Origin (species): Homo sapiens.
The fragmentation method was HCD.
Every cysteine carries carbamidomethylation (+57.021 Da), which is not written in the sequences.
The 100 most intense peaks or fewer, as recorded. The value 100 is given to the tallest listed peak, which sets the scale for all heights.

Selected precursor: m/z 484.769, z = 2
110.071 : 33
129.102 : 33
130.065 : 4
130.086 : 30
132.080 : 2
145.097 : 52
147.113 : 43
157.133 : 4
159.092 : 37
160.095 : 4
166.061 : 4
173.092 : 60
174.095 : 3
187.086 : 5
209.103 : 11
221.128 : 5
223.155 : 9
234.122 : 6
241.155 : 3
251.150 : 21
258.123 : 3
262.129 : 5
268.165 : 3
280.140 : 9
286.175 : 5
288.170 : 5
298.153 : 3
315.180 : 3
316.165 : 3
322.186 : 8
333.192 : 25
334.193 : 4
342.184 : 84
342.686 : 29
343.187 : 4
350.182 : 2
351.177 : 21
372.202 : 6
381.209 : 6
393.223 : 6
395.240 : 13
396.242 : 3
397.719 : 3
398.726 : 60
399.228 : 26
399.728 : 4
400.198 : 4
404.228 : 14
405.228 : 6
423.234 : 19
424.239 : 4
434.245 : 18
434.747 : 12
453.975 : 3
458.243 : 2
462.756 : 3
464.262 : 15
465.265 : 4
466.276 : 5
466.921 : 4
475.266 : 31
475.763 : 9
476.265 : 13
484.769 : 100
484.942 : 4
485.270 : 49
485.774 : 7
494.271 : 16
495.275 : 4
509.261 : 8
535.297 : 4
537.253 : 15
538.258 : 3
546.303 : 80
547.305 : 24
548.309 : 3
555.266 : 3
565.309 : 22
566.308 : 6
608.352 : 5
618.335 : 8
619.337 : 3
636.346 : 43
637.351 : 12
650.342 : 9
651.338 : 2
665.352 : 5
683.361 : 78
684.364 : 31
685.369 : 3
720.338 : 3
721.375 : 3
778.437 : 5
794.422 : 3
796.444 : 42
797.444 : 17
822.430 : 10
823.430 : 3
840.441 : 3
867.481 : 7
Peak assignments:
| m/z | ion |
|---|---|
| 147.113 | y1 |
| 333.192 | y2 |
| 404.228 | y3 |
| 475.266 | y4 |
| 546.303 | y5 |
| 683.361 | y6 |
| 342.184 | y6++ |
| 796.444 | y7 |
| 398.726 | y7++ |
| 867.481 | y8 |
| 434.245 | y8++ |
| 173.092 | b2 |
| 286.175 | b3 |
| 423.234 | b4 |
| 494.271 | b5 |
| 565.309 | b6 |
| 636.346 | b7 |
| 822.430 | b8 |
| 129.102 | y1-H2O |
| 130.086 | y1-NH3 |
| 315.180 | y2-H2O |
| 316.165 | y2-NH3 |
| 458.243 | y4-NH3 |
| 268.165 | b3-H2O |
| 618.335 | b7-H2O |
| 145.097 | a2 |
| 395.240 | a4 |
| 466.276 | a5 |
| 608.352 | a7 |
| 484.769 | prec++ |
| 209.103 | internal HA |
| 223.155 | internal LH-CO |
| 251.150 | internal LH |
| 258.123 | internal AW |
| 280.140 | internal HAA |
| 322.186 | internal ALH |
| 351.177 | internal HAAA |
| 393.223 | internal ALHA |
| 400.198 | internal AAAW |
| 110.071 | immonium H |
| 159.092 | immonium W |
| 160.095 | immonium W M+1 |
| 174.095 | b2 M+1 |
| 334.193 | y2 M+1 |
| 342.686 | y6++ M+1 |
| 343.187 | y6++ M+2 |
| 396.242 | a4 M+1 |
| 399.228 | y7++ M+1 |
| 399.728 | y7++ M+2 |
| 405.228 | y3 M+1 |
| 424.239 | b4 M+1 |
| 434.747 | y8++ M+1 |
| 476.265 | y4 M+1 |
| 485.270 | prec++ M+1 |
| 485.774 | prec++ M+2 |
| 495.275 | b5 M+1 |
| 547.305 | y5 M+1 |
| 548.309 | y5 M+2 |
| 566.308 | b6 M+1 |
| 619.337 | b7-H2O M+1 |
| 637.351 | b7 M+1 |
| 684.364 | y6 M+1 |
| 685.369 | y6 M+2 |
| 797.444 | y7 M+1 |
| 823.430 | b8 M+1 |
Possible peptides:
1. TALHAAAWK - 0.99
Modifications: none | Chemical formula: C45H69N13O11 | Explained intensity: 89% | Bond coverage: 8 of 8 | Protein: Osteoclast-stimulating factor 1 (OSTF1, Q92882) | Residues: 142-150 | Precursor neutral mass: 967.523 Da